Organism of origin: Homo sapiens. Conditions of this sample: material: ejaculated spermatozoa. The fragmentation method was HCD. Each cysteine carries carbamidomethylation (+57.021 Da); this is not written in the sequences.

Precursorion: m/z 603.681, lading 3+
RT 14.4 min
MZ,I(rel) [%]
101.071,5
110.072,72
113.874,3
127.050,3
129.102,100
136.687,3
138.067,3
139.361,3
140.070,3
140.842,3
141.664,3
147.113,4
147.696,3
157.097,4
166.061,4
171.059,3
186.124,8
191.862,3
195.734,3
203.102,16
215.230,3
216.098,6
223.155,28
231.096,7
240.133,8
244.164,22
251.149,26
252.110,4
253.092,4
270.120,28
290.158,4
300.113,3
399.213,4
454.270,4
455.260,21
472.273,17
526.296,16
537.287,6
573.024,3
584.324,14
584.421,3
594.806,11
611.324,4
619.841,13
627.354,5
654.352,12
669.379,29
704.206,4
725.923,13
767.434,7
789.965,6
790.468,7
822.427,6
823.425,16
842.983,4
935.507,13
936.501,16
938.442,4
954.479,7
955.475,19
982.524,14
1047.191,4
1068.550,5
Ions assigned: 147.113 [y1 +K]; 244.164 [y2 +P]; 455.260 [y4 +PN]; 526.296 [y5 +A]; 654.352 [y6 +Q]; 767.434 [y7 +I]; 982.524 [y9 +SQ]; 584.324 [y11++ +GK]; 619.841 [y12++ +A]; 669.379 [y13++ +V]; 725.923 [y14++ +L]; 789.965 [y15++ +K]; 231.096 [b2 +TE]; 472.273 [b4 +KL]; 129.102 [y1-H2O]; 611.324 [y12-NH3++]; 203.102 [a2]; 101.071 [immonium Q]; 790.468 [y15++ 13C]
Hits:
- TEKLVAGKSQIQAPNPK, probability 0.99
Molecular formula: C79H137N23O25 | Monoisotopic mass: 1808.0156 Da | Matched intensity: 47% | Bond coverage: 12 of 16 | Protein: Semenogelin-1 (SEMG1, P04279) | Location: 378-394 | Protein's organism: Homo sapiens | Observed mass: 1808.021 Da | Order not fixed by the main ion series: T1-E2, G7-K8, S9-Q10, P14-N15